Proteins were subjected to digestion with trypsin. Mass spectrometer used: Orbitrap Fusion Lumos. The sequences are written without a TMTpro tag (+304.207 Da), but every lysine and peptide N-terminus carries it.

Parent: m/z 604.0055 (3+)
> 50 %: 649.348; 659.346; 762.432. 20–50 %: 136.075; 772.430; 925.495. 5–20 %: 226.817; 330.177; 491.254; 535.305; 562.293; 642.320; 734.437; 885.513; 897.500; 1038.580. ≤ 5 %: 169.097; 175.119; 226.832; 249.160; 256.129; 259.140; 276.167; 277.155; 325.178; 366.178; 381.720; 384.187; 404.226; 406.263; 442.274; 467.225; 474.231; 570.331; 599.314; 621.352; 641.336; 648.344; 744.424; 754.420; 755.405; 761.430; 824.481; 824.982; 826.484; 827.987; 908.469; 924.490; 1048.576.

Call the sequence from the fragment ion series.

Since the precursor at m/z 604.0055 has charge 3+, its neutral mass is 1808.995 Da.

The y ladder begins at 19.018 (water plus a proton) and is read from the C-terminus:
y1 175.119: +156.101 = R
y2 276.167: +101.048 = T
y3 404.226: +128.059 = Q
y4 491.254: +87.028 = S
y5 562.293: +71.039 = A
y6 659.346: +97.053 = P
y7 772.430: +113.084 = L/I
y8 885.513: +113.083 = L/I
y9 1048.576: +163.063 = Y
Last y ion to whole peptide (MH+): 761.43 = a gap (residues unknown)

The b-ion series, read from the N-terminus, with a start of 1.007 (one proton):
b1 406.263: +405.256 = T with the terminal +304.21
b2 535.305: +129.042 = E
b3 649.348: +114.043 = N
b4 762.432: +113.084 = L/I
b5 925.495: +163.063 = Y
b6 1038.580: +113.085 = L/I

It matches TENLYILPASQTR, which is 1808.996 Da by calculation. The ladders do not distinguish L from I.

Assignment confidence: 0.99
Labelled peaks: Imm-Y (136.075) | internal PA (169.097) | y1 (175.119) | internal LY-CO (249.160) | internal PAS (256.129) | y2-NH3 (259.140) | y2 (276.167) | internal LY (277.155) | y6++ (330.177) | internal PASQ (384.187) | y3 (404.226) | b1 (406.263) | y4-NH3 (474.231) | y4 (491.254) | b2 (535.305) | y5 (562.293) | a3 (621.352) | y6-H2O (641.336) | y6-NH3 (642.320) | b3 (649.348) | y6 (659.346) | a4 (734.437) | b4-H2O (744.424) | y7-H2O (754.420) | y7-NH3 (755.405) | b4 (762.432) | y7 (772.430) | y8 (885.513) | a5 (897.500) | b5-NH3 (908.469) | b5 (925.495) | b6 (1038.580) | y9 (1048.576)